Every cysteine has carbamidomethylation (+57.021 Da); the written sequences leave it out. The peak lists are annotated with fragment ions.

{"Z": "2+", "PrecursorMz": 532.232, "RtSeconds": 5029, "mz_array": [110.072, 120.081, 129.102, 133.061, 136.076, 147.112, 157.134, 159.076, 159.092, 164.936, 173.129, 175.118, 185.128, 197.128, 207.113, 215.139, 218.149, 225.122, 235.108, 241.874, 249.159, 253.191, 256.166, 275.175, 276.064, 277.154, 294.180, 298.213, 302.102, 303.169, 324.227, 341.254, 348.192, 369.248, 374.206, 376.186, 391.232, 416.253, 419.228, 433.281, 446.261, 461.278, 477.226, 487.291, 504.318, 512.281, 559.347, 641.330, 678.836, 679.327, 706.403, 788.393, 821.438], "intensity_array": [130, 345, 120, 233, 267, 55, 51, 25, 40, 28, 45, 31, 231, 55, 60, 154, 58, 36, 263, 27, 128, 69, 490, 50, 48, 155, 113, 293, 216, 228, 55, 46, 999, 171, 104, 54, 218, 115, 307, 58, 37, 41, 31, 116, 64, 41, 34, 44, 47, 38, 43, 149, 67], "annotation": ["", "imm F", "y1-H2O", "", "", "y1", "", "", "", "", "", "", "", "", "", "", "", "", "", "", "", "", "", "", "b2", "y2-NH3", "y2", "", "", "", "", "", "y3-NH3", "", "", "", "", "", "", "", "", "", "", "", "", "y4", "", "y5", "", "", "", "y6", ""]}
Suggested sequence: DCFEFAFK
Chance of being right: 99%
Also possible: nothing close
Modifications: only the fixed ones
Matched intensity: 30%
Measured neutral mass: 1062.449 Da
Order not shown by the fragments: D1-C2, F5-A6

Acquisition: Source species: Arabidopsis thaliana. Experimental condition: strain: Columbia-0; genotype: wild type. The proteins were cleaved with trypsin. The spectra come from Q Exactive HF, and fragmentation was by HCD.